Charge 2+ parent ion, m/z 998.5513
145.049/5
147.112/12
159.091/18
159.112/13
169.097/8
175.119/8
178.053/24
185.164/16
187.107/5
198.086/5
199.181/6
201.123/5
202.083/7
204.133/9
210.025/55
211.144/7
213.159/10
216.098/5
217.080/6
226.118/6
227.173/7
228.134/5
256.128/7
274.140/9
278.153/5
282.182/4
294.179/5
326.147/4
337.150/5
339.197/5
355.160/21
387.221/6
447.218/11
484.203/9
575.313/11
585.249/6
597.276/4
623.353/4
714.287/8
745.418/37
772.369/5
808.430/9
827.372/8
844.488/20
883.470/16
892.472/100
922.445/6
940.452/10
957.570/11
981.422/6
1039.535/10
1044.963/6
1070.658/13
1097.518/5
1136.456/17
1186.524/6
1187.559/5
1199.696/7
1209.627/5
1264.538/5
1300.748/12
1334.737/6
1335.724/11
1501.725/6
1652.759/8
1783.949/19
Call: LVPAGEETELLVGLKNEGK (very strong, 99%)
Chemical formula: C88H150N22O30 | Calculated mass: 1995.0888 Da | Mass error: -0.4 ppm | Intensity explained: 53% | Residues the ladder does not order: L1-V2, P3-A4, G5-E7, G13-L14, N16-E17
Assigned peaks: [(147.112, "y1"), (169.097, "internal PA"), (185.164, "a2"), (187.107, "y2-NH3"), (199.181, "internal LL-CO"), (204.133, "y2"), (213.159, "b2"), (226.118, "internal PAG"), (227.173, "internal LL"), (355.160, "internal PAGE"), (447.218, "y4"), (484.203, "internal PAGEE"), (575.313, "y5"), (585.249, "internal PAGEET"), (745.418, "y7"), (808.430, "y15++"), (844.488, "y8"), (883.470, "y17-H2O++"), (892.472, "y17++"), (957.570, "y9"), (1039.535, "b10"), (1070.658, "y10"), (1199.696, "y11"), (1300.748, "y12"), (1783.949, "y17")]

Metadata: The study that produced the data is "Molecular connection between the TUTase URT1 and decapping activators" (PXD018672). Organism of origin: Arabidopsis thaliana. Protease: trypsin.